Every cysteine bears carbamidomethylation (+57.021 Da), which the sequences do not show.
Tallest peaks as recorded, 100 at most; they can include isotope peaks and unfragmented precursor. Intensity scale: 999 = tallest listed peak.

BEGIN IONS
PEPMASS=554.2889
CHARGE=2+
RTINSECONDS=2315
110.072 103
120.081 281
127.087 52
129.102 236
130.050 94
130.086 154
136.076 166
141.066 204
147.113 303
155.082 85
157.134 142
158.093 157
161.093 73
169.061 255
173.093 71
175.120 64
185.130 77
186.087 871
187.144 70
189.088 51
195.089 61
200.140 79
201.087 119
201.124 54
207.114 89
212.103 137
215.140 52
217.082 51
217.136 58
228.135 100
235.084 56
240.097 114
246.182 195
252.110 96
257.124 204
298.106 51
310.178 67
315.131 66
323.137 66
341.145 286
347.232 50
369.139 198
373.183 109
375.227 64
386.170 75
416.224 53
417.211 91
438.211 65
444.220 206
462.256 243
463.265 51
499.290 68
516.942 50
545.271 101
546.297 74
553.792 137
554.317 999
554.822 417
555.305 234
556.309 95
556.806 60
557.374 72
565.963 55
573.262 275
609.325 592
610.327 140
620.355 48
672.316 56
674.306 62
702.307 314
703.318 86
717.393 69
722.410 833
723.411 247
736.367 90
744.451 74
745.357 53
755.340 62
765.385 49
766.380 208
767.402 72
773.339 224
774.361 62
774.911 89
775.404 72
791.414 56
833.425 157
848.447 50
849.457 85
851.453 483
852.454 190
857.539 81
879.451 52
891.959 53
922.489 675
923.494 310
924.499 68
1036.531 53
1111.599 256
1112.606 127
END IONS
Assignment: ANAELFSEVK
Reliability: firm
Next best: nothing close
Monoisotopic mass: 1106.5608 Da
Precursor mass error: +2.2 ppm
Share of listed intensity explained: 47%
Species: Mus musculus
Precursor neutral mass: 1106.563 Da
Order not shown by the fragments: none
Labelled peaks:
120.081  imm F
129.102  y(1)-18
130.086  y(1)-17
147.113  y(1)
158.093  a(2)
169.061  b(2)-17
173.093  int AE-28
186.087  b(2)
189.088  int SE-28
201.087  int AE
217.082  int SE
240.097  b(3)-17
246.182  y(2)
257.124  b(3)
315.131  int NAE
369.139  b(4)-17
375.227  y(3)
386.170  b(4)
462.256  y(4)
609.325  y(5)
610.327  y(5) iso1
722.410  y(6)
723.411  y(6) iso1
851.453  y(7)
852.454  y(7) iso1
922.489  y(8)
923.494  y(8) iso1
924.499  y(8) iso2
1036.531  y(9)

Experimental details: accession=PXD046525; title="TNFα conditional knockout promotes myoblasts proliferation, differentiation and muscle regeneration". The origin of the sample is Mus musculus. Experimental condition: material: primary myoblasts; genotype: floxed control (Tnf flox); time: 2 days differentiation; extract: nuclear protein fraction. Proteins were digested with trypsin. Tandem mass spectra were obtained on Orbitrap Exploris 480 by means of HCD fragmentation.